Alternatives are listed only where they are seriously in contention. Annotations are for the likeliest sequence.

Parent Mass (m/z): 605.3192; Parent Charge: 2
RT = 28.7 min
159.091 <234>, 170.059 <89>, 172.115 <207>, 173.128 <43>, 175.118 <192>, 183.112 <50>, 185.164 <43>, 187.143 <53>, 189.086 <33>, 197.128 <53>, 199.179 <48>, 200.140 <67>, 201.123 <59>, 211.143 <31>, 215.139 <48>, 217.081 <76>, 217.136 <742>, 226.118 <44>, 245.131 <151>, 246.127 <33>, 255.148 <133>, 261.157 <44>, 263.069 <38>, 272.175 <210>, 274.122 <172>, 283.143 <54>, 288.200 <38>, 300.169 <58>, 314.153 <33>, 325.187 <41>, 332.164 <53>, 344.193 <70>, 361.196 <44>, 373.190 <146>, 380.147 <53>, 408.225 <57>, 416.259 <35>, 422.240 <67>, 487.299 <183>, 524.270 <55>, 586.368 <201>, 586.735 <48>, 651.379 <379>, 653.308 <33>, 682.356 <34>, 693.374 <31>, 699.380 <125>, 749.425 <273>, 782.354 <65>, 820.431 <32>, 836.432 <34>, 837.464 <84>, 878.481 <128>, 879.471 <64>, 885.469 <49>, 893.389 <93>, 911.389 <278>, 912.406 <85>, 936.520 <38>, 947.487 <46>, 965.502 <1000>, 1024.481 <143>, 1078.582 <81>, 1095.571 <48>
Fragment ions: 173.128: internal IS-CO, 175.118: y1+, 183.112: internal IS-H2O, 189.086: internal SE-CO, 201.123: internal IS, 217.081: internal SE, 217.136: a2+, 245.131: b2+, 288.200: y2+, 314.153: b3-H2O+, 332.164: b3+, 380.147: internal SEY, 416.259: y3+, 487.299: y4+, 586.368: y5+, 749.425: y6+, 878.481: y7+, 947.487: y8-H2O+, 965.502: y8+, 1078.582: y9+
Suggested sequence: MISEYVAQLR
ID confidence: 0.99
Modified residues: none
Precursor mass error: +1.2 ppm
Share of listed intensity explained: 48%
Bond coverage: 9 of 9
Order not fixed by the main ion series: none
Apparently also in the isolation window: WLEEEFTEK (2+, m/z 605.78): 300.169: b2+, 524.270: y4+, 653.308: y5+, 782.354: y6+, 1024.481: y8+

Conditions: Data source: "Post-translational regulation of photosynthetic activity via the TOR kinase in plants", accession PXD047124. The biological material was derived from Nicotiana benthamiana. Agroinfiltrated leaves; biotin-labelled proteins enriched on streptavidin beads, or GFP-fusions immunoprecipitated with anti-GFP nanobody beads; on-bead or S-trap trypsin digestion; C18 nanoLC, Q Exactive Plus positive mode, top-10 DDA. Sample details: material: leaf. The sample was digested using trypsin. The technique used to fragment the peptides was HCD.